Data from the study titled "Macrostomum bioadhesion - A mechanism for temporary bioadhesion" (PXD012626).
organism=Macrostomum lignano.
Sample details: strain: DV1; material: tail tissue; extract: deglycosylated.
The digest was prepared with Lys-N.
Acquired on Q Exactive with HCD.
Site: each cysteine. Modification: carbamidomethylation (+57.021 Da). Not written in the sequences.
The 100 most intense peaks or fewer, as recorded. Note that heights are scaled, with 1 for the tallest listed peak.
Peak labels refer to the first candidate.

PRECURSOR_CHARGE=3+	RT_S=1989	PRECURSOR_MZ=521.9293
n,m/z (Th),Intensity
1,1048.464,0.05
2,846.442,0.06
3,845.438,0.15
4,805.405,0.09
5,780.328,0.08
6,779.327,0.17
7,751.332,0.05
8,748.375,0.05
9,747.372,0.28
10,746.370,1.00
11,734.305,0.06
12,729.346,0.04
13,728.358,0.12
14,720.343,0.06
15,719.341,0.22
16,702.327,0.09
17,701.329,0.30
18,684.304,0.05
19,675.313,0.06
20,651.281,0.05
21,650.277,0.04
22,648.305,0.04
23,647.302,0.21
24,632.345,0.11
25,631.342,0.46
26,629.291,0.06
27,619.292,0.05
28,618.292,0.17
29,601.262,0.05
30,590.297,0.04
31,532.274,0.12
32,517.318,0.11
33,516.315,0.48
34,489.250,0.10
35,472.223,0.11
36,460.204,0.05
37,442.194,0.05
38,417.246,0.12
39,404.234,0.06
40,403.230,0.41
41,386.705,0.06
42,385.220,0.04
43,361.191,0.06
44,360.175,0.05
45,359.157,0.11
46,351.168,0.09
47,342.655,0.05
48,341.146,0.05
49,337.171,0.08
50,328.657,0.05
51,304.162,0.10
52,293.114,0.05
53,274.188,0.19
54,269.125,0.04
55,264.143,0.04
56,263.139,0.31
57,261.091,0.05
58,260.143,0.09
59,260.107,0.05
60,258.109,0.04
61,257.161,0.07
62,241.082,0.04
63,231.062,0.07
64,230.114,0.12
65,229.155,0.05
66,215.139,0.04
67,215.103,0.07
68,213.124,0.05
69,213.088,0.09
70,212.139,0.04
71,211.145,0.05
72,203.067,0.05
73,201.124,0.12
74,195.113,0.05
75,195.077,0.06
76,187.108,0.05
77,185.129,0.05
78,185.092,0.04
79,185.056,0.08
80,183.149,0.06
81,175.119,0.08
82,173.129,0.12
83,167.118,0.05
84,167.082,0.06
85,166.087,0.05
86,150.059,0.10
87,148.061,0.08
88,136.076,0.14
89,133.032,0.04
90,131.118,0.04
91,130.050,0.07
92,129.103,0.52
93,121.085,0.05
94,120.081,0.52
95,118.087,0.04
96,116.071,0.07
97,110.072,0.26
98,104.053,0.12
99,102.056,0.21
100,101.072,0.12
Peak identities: y1 +V (118.087), y2 +R (274.188), y3 +E (403.230), y4 +L (516.315), y5 +D (631.342), y6 +D (746.370), y7 +V (845.438), b2 +KM (260.143), b3 +T (361.191), b4 +Q (489.250), b5 +E (618.292), b6 +T (719.341), b6(2+) (360.175), b9 +VDD (1048.464), y2-NH3 (257.161), y3-H2O (385.220), y6-H2O (728.358), y6-NH3 (729.346), b4-NH3 (472.223), b5-NH3 (601.262), b6-H2O (701.329), b6-H2O(2+) (351.168), a5 (590.297), int(TV-CO) (173.129), int(VD-CO) (187.108), int(TV) (201.124), int(DD-CO) (203.067), int(VD) (215.103), int(TQ) (230.114), int(DD) (231.062), int(QE) (258.109), int(TQE-H2O) (341.146), int(TQE) (359.157), int(TQET) (460.204), Imm-Q (101.072), Imm-E (102.056), Imm-M (104.053), y3 13C (404.234), y4 13C (517.318), b5 13C (619.292), y5 13C (632.345), b6-H2O 13C (702.327), b6 13C (720.343), y6 13C (747.372), y6 13C2 (748.375), y7 13C (846.442)
Best match: KMTQETVDDLERV, probability 0.99
PTMs: none
Chemical formula: C64H110N18O25S
Calculated mass: 1562.7610 Da
Explained intensity: 57%
Precursor neutral mass: 1562.766 Da